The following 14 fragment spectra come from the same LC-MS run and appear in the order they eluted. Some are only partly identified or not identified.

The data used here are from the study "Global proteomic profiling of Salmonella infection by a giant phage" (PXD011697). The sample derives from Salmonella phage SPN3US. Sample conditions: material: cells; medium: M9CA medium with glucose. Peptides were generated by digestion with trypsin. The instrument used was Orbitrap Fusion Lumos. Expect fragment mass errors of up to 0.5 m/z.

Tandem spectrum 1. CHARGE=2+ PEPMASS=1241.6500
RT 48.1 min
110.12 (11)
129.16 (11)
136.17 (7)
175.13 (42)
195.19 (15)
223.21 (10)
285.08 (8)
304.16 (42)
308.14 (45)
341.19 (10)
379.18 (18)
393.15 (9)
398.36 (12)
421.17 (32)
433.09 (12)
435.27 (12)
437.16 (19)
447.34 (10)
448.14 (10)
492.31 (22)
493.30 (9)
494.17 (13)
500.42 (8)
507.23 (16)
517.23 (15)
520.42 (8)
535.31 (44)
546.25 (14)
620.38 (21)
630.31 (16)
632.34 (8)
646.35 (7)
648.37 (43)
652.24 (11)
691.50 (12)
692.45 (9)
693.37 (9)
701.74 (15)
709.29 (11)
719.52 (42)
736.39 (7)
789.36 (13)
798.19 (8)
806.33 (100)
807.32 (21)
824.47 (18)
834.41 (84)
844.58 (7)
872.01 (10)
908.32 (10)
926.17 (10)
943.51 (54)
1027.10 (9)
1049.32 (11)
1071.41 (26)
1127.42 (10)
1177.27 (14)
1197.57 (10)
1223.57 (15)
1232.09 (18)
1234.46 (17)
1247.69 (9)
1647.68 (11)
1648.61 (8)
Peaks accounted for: 110.12 -> imm H | 136.17 -> imm Y | 175.13 -> y(1) | 304.16 -> y(2) | 341.19 -> b(3) | 398.36 -> b(4) | 433.09 -> y(3) | 507.23 -> a(5) | 517.23 -> b(5)-18 | 535.31 -> b(5) | 546.25 -> y(4) | 620.38 -> a(6) | 630.31 -> b(6)-18 | 648.37 -> b(6) | 691.50 -> a(7) | 709.29 -> y(5) | 719.52 -> b(7) | 789.36 -> y(6)-17 | 806.33 -> y(6) | 807.32 -> y(6) isotope | 824.47 -> y(13)(2+) | 834.41 -> b(8) | 943.51 -> y(7) | 1071.41 -> y(8) or y(18)(2+) | 1177.27 -> y(20)(2+) | 1232.09 -> precursor-18(2+) | 1234.46 -> y(9) | 1247.69 -> b(12) | 1647.68 -> y(13) | 1648.61 -> y(13) isotope
Sequence: KVIGHLAN[Deamidated]GNLEYKHPYLEER picked at isotope +1 (90%)

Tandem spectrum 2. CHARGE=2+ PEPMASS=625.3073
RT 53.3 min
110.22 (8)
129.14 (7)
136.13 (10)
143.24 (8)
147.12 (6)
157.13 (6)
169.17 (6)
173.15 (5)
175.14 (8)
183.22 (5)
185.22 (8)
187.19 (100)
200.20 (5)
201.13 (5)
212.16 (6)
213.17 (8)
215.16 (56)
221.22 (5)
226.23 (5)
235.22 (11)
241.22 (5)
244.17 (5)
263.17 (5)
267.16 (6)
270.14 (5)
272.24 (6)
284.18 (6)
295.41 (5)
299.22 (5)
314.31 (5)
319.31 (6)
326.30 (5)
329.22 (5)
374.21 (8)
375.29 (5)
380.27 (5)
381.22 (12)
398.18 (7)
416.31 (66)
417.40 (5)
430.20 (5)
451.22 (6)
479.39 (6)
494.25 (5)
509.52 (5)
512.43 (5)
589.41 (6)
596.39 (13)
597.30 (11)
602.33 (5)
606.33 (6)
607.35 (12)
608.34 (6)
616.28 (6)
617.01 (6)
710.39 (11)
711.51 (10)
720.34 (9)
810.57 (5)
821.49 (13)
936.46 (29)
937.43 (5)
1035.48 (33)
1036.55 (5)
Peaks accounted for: 129.14 -> y(1)-18 | 147.12 -> y(1) | 187.19 -> a(2) | 215.16 -> b(2) | 244.17 -> y(2)-18 | 314.31 -> b(3) | 319.31 -> y(3) | 398.18 -> y(4)-18 | 416.31 -> y(4) | 417.40 -> y(4) isotope | 606.33 -> y(5) | 821.49 -> y(7) | 936.46 -> y(8) | 937.43 -> y(8) isotope | 1035.48 -> y(9) | 1036.55 -> y(9) isotope
Sequence: TLVDNTW[Trp->Kynurenin]PGDK (85%)

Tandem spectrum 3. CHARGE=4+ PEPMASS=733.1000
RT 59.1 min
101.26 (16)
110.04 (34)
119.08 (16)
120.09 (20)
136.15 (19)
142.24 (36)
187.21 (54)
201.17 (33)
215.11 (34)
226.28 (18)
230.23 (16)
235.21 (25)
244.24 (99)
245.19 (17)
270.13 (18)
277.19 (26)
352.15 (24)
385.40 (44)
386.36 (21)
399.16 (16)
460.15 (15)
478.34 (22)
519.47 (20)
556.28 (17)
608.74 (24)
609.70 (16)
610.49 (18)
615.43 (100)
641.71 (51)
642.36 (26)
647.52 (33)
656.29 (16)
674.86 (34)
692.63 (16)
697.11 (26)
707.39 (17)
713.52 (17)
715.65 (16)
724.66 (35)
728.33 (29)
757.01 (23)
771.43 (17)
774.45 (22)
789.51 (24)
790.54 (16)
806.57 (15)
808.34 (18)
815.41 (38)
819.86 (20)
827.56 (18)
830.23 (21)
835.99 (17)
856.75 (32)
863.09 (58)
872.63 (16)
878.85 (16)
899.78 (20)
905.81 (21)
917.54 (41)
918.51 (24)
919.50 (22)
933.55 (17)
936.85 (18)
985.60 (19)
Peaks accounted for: 110.04 -> imm H | 120.09 -> imm F | 136.15 -> imm Y | 187.21 -> a(2) | 215.11 -> b(2) | 244.24 -> y(2) | 478.34 -> y(4) | 647.52 -> y(12)(2+) | 697.11 -> y(13)(2+) | 728.33 -> y(6) | 815.41 -> y(7) | 863.09 -> y(22)(3+) | 985.60 -> y(9)
Sequence: LTQEQM[Oxidation]DNFRQEVHGNGLSSYPHPK picked at isotope +1 (98%)

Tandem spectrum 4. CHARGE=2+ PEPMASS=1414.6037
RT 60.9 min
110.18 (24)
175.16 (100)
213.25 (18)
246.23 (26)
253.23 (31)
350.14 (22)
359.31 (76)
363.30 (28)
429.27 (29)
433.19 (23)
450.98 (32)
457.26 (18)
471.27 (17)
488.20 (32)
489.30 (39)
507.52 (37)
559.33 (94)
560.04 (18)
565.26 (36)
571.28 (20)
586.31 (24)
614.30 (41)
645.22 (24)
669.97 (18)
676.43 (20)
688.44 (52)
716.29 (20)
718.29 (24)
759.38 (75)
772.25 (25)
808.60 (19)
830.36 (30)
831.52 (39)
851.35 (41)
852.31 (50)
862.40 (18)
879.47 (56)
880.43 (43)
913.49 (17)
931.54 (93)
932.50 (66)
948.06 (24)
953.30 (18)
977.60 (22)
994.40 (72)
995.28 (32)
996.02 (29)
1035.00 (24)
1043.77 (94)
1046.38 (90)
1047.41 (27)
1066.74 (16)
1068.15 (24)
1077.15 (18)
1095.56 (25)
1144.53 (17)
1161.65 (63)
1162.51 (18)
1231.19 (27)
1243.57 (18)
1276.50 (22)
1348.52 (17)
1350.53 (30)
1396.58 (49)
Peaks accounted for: 110.18 -> imm H | 175.16 -> y(1) | 246.23 -> y(2) | 350.14 -> b(3) | 359.31 -> y(3) | 433.19 -> b(4)-18 | 471.27 -> y(4)-17 | 488.20 -> y(4) | 559.33 -> y(5) | 586.31 -> a(5) | 614.30 -> b(5) | 688.44 -> y(6) | 759.38 -> y(7) | 830.36 -> y(8) | 862.40 -> b(7)-17 | 879.47 -> b(7) | 913.49 -> y(9)-18 | 931.54 -> y(9) | 932.50 -> y(9) isotope | 994.40 -> b(8) | 995.28 -> b(8) isotope | 1043.77 -> y(19)(2+) | 1046.38 -> y(10) | 1047.41 -> y(10) isotope | 1095.56 -> b(9) | 1144.53 -> y(11)-17 | 1161.65 -> y(11) | 1162.51 -> y(11) isotope | 1276.50 -> y(12)
Sequence: YGETYQHDTQQAEDDDTAAEAELAR picked at isotope +1 (99%)

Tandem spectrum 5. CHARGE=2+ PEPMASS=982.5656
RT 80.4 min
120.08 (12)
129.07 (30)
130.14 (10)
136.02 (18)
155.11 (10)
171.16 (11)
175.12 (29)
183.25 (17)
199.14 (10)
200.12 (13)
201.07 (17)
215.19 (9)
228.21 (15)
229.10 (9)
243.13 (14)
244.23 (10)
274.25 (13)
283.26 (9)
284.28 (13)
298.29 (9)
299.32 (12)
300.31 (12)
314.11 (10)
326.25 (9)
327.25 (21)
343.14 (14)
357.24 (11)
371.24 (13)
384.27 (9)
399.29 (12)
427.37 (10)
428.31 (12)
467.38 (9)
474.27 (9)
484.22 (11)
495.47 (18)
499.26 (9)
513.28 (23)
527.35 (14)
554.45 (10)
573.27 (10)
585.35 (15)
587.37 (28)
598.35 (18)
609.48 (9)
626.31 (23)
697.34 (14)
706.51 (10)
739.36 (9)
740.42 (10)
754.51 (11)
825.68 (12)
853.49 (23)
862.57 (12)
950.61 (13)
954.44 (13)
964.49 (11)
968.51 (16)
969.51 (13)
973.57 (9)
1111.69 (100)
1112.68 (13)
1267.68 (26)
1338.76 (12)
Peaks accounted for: 175.12 -> y(1) | 200.12 -> a(2) | 228.21 -> b(2) | 274.25 -> y(2) | 299.32 -> a(3) | 327.25 -> b(3) | 474.27 -> y(4) | 513.28 -> b(5) | 587.37 -> y(5) | 598.35 -> a(6) | 626.31 -> b(6) | 697.34 -> b(7) | 754.51 -> b(8) | 853.49 -> b(9) | 950.61 -> b(10) | 973.57 -> precursor-18(2+) | 1111.69 -> y(10) | 1112.68 -> y(10) isotope | 1267.68 -> y(12) | 1338.76 -> y(13)
Sequence: KVVADIAGVPAQIN[Deamidated]IAEVR (75%); or KVVADIAGVPAQ[Deamidated]INIAEVR (25%)
Localization is not certain.

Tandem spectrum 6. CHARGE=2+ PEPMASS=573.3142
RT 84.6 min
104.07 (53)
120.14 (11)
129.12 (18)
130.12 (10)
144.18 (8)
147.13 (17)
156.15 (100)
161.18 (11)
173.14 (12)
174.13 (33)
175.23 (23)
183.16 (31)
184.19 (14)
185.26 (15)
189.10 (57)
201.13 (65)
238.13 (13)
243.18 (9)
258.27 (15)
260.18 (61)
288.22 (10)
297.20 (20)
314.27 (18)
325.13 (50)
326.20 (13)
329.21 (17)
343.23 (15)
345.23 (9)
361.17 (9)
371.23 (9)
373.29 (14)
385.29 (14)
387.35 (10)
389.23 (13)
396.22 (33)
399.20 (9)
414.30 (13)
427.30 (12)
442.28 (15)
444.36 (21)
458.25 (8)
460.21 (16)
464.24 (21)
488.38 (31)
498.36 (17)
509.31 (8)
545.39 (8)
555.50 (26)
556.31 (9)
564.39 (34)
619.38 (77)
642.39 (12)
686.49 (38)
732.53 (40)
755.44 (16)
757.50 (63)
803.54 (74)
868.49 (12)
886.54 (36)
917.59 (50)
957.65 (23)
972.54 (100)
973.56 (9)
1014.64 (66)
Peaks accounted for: 129.12 -> y(1)-18 | 147.13 -> y(1) | 161.18 -> a(2) | 189.10 -> b(2) | 243.18 -> y(2)-17 | 260.18 -> b(3) or y(2) | 361.17 -> a(4) | 371.23 -> b(4)-18 | 373.29 -> y(3) | 389.23 -> b(4) | 427.30 -> y(4)-17 | 442.28 -> b(5)-18 | 444.36 -> y(4) | 460.21 -> b(5) | 564.39 -> precursor-18(2+) | 686.49 -> y(6) | 755.44 -> b(8)-18 | 757.50 -> y(7) | 868.49 -> b(9)-18 | 886.54 -> y(8) | 957.65 -> y(9) | 1014.64 -> y(10)
Sequence: MGAEAIQ[Deamidated]ALLK (98%)

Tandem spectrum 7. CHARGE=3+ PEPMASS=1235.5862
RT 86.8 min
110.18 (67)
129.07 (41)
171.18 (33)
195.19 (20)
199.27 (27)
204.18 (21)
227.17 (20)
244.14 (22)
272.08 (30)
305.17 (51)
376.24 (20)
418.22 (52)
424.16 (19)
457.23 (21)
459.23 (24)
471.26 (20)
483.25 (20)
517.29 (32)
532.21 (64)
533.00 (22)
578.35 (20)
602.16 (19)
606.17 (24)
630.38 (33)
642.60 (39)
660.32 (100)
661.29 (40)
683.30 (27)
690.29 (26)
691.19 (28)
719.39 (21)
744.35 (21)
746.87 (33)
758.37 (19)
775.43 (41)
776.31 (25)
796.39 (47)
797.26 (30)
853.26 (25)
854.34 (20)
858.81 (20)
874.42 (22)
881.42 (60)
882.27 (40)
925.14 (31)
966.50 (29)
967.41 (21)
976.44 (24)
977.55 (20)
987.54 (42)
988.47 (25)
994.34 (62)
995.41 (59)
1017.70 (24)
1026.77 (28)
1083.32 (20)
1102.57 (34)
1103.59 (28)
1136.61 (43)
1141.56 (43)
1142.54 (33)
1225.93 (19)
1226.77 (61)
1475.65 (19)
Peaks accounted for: 110.18 -> imm H | 129.07 -> y(1)-18 | 195.19 -> b(2) | 376.24 -> y(6)(2+) | 690.29 -> b(13)(2+) | 746.87 -> b(14)(2+) | 758.37 -> a(7) | 796.39 -> b(15)(2+) | 881.42 -> b(8)-18 | 882.27 -> b(8)-18 isotope | 925.14 -> b(17)(2+) | 966.50 -> b(18)-18(2+) | 1141.56 -> b(11) | 1142.54 -> b(11) isotope | 1475.65 -> b(14)-17
Sequence: HGFSQTQLGNATHLVWATGGGMVPEDEMEQYLAK picked at isotope +2 (80%)

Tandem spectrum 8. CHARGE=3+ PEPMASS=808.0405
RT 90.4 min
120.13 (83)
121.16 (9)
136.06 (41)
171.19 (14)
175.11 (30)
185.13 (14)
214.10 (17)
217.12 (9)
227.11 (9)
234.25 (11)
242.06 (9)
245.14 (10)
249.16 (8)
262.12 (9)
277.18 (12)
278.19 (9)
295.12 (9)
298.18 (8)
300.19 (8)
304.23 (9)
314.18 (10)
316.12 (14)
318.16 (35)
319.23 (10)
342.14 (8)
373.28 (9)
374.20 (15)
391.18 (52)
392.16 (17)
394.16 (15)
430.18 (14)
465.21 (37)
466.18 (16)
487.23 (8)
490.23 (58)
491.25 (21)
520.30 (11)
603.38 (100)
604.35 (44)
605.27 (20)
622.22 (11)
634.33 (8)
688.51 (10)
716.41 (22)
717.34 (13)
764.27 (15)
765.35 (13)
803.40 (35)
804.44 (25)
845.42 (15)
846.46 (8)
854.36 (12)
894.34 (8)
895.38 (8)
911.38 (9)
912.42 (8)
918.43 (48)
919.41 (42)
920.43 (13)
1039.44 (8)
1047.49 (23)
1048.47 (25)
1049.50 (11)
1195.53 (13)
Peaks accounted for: 120.13 -> imm F | 136.06 -> imm Y | 171.19 -> b(2) | 175.11 -> y(1) | 300.19 -> b(3)-18 | 304.23 -> y(2) | 318.16 -> b(3) | 391.18 -> y(3) | 392.16 -> y(3) isotope | 465.21 -> b(4) | 466.18 -> b(4) isotope | 490.23 -> y(4) | 491.25 -> y(4) isotope | 603.38 -> y(5) | 604.35 -> y(5) isotope | 688.51 -> b(11)(2+) | 716.41 -> y(6) | 717.34 -> y(6) isotope | 803.40 -> y(7) | 894.34 -> b(7) | 918.43 -> y(8) | 1047.49 -> y(9)
Sequence: VAFM[Oxidation]PW[Dioxidation]NGYNFEDSILVSER (80%)

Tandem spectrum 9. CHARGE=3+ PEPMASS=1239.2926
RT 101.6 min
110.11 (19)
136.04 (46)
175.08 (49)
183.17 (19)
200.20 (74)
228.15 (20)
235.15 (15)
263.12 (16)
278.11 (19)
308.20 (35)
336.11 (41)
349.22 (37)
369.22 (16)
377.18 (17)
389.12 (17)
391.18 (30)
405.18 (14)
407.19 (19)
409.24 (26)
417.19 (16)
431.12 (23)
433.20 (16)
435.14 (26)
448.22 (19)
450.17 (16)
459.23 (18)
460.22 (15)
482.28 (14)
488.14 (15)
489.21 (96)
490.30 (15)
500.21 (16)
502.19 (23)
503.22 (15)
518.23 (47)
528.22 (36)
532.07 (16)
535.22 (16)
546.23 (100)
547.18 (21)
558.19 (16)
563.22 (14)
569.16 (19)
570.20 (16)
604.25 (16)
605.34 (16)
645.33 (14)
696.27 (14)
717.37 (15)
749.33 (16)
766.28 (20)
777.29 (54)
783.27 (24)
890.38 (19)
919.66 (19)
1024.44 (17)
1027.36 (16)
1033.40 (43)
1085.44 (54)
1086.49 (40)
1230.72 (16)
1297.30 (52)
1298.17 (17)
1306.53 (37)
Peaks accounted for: 110.11 -> imm H | 136.04 -> imm Y | 175.08 -> y(1) | 200.20 -> a(2) | 228.15 -> b(2) | 459.23 -> y(7)(2+) | 489.21 -> y(3) | 490.30 -> y(3) isotope | 535.22 -> a(5) | 546.23 -> b(5)-17 | 547.18 -> b(5)-17 isotope | 563.22 -> b(5) | 604.25 -> y(4) | 645.33 -> b(6)-17 | 717.37 -> y(5) | 1024.44 -> y(17)(2+) | 1085.44 -> y(9) | 1086.49 -> y(9) isotope | 1297.30 -> y(22)(2+)
Sequence: NIN[Deamidated]GYVYNAIPPITHPNFEVVNYPATVLDWQR (75%)

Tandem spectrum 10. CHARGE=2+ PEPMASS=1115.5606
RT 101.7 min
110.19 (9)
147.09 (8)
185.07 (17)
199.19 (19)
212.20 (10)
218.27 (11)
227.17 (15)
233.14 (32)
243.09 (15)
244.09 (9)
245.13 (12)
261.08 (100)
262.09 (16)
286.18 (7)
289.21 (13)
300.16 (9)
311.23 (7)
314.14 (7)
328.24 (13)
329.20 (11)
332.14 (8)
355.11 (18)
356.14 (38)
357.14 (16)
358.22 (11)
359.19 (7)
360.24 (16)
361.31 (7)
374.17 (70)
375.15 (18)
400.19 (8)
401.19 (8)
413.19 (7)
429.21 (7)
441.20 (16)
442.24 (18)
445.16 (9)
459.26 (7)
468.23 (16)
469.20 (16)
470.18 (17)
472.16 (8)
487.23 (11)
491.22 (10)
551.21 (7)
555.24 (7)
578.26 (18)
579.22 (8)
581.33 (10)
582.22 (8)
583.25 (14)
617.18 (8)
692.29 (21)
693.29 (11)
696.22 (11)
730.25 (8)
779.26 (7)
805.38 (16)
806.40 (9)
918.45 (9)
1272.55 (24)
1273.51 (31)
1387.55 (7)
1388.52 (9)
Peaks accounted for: 147.09 -> y(1) | 218.27 -> y(2) | 233.14 -> a(2) | 243.09 -> b(2)-18 | 261.08 -> b(2) | 289.21 -> y(3) | 356.14 -> b(3)-18 | 360.24 -> y(4) | 374.17 -> b(3) | 375.15 -> b(3) isotope | 459.26 -> a(4) | 469.20 -> b(4)-18 | 470.18 -> b(4)-17 | 487.23 -> b(4) | 491.22 -> y(5) | 578.26 -> y(6) | 579.22 -> y(6) isotope | 692.29 -> y(7) | 693.29 -> y(7) isotope | 730.25 -> b(7) | 779.26 -> y(15)(2+) | 805.38 -> y(8) | 806.40 -> y(8) isotope | 918.45 -> y(9) | 1272.55 -> y(12) | 1387.55 -> y(13)
Sequence: EMLIADGIDPNE[Methyl]LLNSMAAAK (85%)

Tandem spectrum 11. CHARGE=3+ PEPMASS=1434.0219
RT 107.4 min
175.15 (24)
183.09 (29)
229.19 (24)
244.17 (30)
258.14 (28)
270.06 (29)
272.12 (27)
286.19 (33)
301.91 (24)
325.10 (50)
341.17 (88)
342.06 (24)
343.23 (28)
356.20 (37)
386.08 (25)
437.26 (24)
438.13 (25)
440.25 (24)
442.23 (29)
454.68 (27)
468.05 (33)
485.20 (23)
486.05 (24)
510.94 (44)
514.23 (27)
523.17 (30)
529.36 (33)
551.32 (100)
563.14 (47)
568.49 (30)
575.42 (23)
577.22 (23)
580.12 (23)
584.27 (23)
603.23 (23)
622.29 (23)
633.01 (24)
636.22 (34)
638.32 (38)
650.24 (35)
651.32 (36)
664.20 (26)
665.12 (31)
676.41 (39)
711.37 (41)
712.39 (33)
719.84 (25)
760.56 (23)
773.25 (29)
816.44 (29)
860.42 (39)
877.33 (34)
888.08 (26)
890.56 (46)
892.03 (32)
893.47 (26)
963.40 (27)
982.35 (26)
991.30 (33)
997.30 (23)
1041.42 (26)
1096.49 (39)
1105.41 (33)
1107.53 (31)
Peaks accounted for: 175.15 -> y(1) | 258.14 -> b(2) | 514.23 -> y(8)(2+) | 636.22 -> b(5) | 997.30 -> b(25)(3+)
Sequence: WAYSKPHC[Carbamidomethyl]SKC[Carbamidomethyl]PVSFPDDEIATWIISVPETRDSYTR picked at isotope +1 (30%)

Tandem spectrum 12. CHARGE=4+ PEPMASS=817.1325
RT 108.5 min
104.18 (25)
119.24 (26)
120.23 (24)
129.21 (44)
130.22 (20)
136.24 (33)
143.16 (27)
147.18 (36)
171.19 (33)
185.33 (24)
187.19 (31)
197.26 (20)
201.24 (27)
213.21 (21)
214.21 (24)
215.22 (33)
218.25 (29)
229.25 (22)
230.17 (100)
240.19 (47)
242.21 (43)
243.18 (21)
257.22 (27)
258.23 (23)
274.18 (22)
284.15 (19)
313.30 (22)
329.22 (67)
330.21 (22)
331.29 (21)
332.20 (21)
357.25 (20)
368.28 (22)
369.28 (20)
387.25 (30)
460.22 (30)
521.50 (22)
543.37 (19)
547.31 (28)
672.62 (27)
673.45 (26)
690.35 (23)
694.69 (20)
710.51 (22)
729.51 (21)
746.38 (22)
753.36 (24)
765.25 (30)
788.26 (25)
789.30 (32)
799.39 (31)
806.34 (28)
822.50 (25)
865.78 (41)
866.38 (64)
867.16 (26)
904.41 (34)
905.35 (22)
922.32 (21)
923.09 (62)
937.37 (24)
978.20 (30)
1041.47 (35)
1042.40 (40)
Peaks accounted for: 104.18 -> imm M | 147.18 -> y(1) | 218.25 -> y(2) | 230.17 -> b(2) | 274.18 -> y(5)(2+) | 329.22 -> b(3) | 460.22 -> b(4) or y(4) | 521.50 -> y(9)(2+) | 547.31 -> y(5) | 729.51 -> y(13)(2+) | 788.26 -> b(8)-18 | 789.30 -> b(8)-17 | 806.34 -> b(8) | 822.50 -> y(15)(2+) | 866.38 -> y(16)(2+) | 904.41 -> y(8) | 905.35 -> y(8) isotope | 922.32 -> y(17)(2+) | 937.37 -> b(9) | 1041.47 -> y(9)
Sequence: TQVMTMGGMVEQQLSDAITAMHNQDSELAK picked at isotope +1 (95%)

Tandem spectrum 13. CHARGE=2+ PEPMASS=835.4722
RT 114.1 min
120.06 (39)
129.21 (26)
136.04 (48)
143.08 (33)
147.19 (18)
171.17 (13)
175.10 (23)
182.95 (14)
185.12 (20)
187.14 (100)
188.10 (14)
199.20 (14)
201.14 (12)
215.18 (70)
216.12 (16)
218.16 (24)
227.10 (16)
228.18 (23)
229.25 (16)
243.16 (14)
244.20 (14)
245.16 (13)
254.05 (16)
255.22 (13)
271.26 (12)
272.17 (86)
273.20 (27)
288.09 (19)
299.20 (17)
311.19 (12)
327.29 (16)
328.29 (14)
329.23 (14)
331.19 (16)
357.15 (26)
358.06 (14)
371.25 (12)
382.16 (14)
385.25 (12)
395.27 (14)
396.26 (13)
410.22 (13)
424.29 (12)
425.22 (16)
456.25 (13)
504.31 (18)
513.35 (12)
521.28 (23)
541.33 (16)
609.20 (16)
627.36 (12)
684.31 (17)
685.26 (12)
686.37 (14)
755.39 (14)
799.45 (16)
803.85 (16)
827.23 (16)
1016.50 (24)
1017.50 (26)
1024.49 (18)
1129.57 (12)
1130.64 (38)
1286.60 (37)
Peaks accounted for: 120.06 -> imm F | 129.21 -> y(1)-18 | 136.04 -> imm Y | 147.19 -> y(1) | 187.14 -> a(2) | 201.14 -> y(2)-17 | 215.18 -> b(2) | 218.16 -> y(2) | 244.20 -> a(3) | 272.17 -> b(3) | 331.19 -> y(3) | 385.25 -> b(4) | 424.29 -> b(5)-18 | 504.31 -> y(4)-17 | 513.35 -> a(6) | 521.28 -> y(4) | 541.33 -> b(6) | 684.31 -> y(5) | 755.39 -> y(6) | 1016.50 -> y(8) | 1129.57 -> y(9)
Sequence: TLGIGVINFAYW[Trp->Kynurenin]LAK (90%)

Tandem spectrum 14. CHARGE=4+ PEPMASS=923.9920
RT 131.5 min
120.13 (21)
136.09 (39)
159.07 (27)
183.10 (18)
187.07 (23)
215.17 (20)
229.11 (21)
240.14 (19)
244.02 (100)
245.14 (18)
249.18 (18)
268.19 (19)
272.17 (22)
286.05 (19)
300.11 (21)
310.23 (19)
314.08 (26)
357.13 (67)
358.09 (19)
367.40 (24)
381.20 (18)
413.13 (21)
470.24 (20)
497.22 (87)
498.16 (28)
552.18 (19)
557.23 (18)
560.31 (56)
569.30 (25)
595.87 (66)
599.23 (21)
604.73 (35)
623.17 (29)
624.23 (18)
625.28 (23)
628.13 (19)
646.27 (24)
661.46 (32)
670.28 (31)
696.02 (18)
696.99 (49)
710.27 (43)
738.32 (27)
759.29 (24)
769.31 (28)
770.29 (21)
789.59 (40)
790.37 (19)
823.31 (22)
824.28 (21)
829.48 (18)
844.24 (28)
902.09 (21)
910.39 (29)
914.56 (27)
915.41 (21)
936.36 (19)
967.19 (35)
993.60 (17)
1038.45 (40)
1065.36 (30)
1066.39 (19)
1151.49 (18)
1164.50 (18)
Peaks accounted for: 159.07 -> imm W | 249.18 -> y(5)(2+) | 286.05 -> y(3)-17 | 357.13 -> b(3) | 358.09 -> b(3) isotope | 470.24 -> b(4) | 497.22 -> y(5) | 498.16 -> y(5) isotope | 569.30 -> b(10)(2+) | 604.73 -> b(11)(2+) | 625.28 -> y(6) | 661.46 -> b(12)(2+) | 696.99 -> b(13)(2+) | 738.32 -> y(7) | 910.39 -> b(17)(2+) | 1038.45 -> y(10) | 1151.49 -> y(11)
Sequence: [Delta:H(2)C(2)]-LGC[Carbamidomethyl]INHAMLTALAVEQAGLPLVGWIANDIQPPGAR (35%)